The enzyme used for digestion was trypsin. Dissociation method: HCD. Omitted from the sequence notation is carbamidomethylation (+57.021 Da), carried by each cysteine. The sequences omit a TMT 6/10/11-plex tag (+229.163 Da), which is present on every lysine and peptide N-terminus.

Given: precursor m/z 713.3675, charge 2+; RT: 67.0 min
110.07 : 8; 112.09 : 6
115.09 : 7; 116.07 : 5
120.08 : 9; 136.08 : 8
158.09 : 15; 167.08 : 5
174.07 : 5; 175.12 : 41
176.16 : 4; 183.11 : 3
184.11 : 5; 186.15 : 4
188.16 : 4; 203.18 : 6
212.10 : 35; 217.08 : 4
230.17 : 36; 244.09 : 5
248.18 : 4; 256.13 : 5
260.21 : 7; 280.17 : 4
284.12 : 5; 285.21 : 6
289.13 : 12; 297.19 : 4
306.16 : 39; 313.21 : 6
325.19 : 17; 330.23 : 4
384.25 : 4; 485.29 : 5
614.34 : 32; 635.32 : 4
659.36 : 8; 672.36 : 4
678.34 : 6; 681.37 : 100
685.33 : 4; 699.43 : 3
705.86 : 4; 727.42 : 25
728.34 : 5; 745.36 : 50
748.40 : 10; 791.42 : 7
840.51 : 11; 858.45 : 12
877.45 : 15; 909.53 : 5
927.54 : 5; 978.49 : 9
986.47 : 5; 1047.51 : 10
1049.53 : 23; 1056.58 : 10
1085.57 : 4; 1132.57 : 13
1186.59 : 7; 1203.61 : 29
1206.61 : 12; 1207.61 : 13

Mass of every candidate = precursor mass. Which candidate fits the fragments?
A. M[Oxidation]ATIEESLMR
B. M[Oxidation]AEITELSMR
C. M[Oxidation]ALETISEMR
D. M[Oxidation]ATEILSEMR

D; M[Oxidation]ATEILSEMR. Matches (b and y ions) = 7 for A, 6 for B, 6 for C and 9 for D.

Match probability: 99%
Annotated peaks:
  112.09 imm(R-NH3)
  158.09 y_1-NH3
  175.12 y_1
  230.17 intact tag
  289.13 y_2-NH3
  306.16 y_2
  384.25 b_2-CH4SO
  485.29 b_3-CH4SO
  614.34 b_4-CH4SO
  635.32 y_5
  678.34 b_4
  681.37 precursor-CH4SO++
  727.42 b_5-CH4SO
  748.40 y_6
  791.42 b_5
  840.51 b_6-CH4SO
  877.45 y_7
  927.54 b_7-CH4SO
  978.49 y_8
  1049.53 y_9
  1056.58 b_8-CH4SO